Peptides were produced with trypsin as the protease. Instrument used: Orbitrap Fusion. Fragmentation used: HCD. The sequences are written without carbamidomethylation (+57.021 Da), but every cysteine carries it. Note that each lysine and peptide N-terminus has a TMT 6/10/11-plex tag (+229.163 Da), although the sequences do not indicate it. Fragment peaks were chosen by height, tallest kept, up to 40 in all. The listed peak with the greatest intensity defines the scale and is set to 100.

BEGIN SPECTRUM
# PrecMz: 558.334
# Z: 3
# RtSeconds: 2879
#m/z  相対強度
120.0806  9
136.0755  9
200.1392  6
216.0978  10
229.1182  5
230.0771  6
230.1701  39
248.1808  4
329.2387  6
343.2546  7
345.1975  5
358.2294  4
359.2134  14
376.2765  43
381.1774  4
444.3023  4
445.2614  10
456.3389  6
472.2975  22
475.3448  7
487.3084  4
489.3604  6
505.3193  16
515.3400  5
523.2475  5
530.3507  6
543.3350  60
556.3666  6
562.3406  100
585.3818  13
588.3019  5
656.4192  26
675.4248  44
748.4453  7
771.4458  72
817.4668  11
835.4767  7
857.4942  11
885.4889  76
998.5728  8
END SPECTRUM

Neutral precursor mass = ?
Subtract 1.00728 from the m/z and multiply the result by 3: 1671.980 Da.

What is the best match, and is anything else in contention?
ELAIDNIIGEK
How sure: 99%
Also possible: n/a

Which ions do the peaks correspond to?
ID internal (229.1182) | DN internal (230.0771) | cleaved tag (230.1701) | b1 (359.2134) | y1 (376.2765) | a2 (444.3023) | b2 (472.2975) | y2-H2O (487.3084) | y2 (505.3193) | a3 (515.3400) | b3 (543.3350) | y3 (562.3406) | b4 (656.4192) | y4 (675.4248) | b5 (771.4458) | a6 (857.4942) | b6 (885.4889) | b7 (998.5728)